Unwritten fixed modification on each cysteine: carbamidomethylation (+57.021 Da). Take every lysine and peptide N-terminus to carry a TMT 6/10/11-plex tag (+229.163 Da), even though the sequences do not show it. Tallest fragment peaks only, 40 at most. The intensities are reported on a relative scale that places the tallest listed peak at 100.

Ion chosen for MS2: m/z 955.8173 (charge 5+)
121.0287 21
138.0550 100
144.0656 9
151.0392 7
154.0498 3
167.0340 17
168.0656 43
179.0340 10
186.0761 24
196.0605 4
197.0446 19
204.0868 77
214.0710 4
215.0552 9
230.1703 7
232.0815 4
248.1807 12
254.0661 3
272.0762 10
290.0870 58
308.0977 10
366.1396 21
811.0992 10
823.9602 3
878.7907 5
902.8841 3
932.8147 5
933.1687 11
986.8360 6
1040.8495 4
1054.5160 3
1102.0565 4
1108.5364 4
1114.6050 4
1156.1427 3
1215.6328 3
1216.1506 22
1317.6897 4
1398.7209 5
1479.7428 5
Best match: unassigned
Measured neutral mass: 4774.050 Da

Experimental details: Species sampled: Bos taurus. Conditions of this sample: material: serum. Protein cleavage by trypsin. Acquisition was done on Q Exactive.